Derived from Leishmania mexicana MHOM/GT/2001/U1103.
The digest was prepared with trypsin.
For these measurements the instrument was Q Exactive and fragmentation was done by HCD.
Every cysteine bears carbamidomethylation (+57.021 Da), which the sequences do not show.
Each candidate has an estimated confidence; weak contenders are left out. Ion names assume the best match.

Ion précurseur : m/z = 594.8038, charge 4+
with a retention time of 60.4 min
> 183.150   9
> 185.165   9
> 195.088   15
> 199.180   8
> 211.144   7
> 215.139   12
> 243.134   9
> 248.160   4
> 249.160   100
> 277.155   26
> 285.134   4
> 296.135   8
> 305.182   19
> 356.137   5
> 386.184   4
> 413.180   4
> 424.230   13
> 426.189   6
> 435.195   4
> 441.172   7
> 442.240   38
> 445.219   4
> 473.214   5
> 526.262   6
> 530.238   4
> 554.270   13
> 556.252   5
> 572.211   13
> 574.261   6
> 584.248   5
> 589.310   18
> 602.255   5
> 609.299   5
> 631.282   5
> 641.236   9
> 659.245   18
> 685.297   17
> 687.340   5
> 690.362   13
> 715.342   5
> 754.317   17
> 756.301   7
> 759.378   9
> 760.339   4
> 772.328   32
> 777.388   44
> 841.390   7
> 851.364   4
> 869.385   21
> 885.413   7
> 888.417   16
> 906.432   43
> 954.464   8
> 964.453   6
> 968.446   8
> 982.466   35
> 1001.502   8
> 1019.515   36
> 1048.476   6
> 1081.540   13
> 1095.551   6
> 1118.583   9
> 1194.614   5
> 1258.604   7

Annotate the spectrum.
248.16  y2 +TK
305.18  y3 +G
442.24  y4 +H
589.31  y5 +F
690.36  y6 +T
777.39  y7 +S
906.43  y8 +E
1019.52  y9 +L
1118.58  y10 +V
277.16  b2 +YL
1048.48  b9
1258.60  b11 +PL
424.23  y4-H2O
759.38  y7-H2O
888.42  y8-H2O
1001.50  y9-H2O
249.16  a2
183.15  int PL-CO
195.09  int HG
211.14  int PL
215.14  int LE-CO
243.13  int LE
285.13  int FH
296.14  int HGT
356.14  int HMS
386.18  int TFH
441.17  int STDH
473.21  int STFH

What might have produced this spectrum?
YLLSTDHMSPLVLESTFHGTK - very strong, 99%

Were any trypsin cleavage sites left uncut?
Missed cleavages: none.

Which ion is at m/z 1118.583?
m/z 1118.583 corresponds to y10, i.e. the last 10 residues (VLESTFHGTK), charge 1+.

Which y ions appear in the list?
y2, y3, y4, y5, y6, y7, y8, y9 and y10.